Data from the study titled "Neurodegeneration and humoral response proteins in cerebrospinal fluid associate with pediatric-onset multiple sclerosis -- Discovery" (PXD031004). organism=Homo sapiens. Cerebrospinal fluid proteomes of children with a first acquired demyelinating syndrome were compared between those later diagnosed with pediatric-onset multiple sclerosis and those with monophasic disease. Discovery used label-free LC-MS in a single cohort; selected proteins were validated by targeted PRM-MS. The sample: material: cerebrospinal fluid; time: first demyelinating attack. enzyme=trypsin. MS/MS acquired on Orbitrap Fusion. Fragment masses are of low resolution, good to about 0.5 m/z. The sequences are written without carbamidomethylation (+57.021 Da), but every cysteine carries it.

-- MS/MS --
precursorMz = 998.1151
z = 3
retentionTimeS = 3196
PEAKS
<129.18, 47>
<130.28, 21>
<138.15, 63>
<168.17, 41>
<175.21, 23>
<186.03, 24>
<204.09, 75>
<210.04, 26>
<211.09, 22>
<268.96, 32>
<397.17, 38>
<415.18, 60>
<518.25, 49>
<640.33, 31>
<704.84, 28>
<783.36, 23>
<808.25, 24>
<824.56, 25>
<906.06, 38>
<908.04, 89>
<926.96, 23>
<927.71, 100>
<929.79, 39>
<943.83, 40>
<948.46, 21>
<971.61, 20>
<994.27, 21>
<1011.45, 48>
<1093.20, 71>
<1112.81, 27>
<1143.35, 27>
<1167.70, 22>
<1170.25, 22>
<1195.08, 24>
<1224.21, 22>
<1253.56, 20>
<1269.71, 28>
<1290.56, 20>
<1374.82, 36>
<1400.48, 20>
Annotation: y1 +R = 175.21 | y4 +PMD = 518.25 | y6 +QH = 783.36 | y8 +LD = 1011.45 | y17²⁺ = 1093.20 | y19²⁺ +YV = 1224.21 | y21³⁺ +HM = 906.06 | b3 +NYH = 415.18 | b6 +MYV = 808.25 | b14²⁺ = 926.96 | b3-H2O = 397.17
Sequence: NYHMYVYPVHWQFSELDQHPMDR 99%
Modifications: none; Precursor mass error: +0.5 ppm; Cleavages seen: 9 of 22; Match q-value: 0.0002; Source protein: SPARC-like protein 1 (SPARCL1, Q14515); Location: 584-606; Protein's organism: Homo sapiens; Neutral mass: 2991.323 Da; Order not fixed by the main ion series: N1-Y2, Y5-V6, Y7-S14, L16-D17, Q18-H19, P20-D22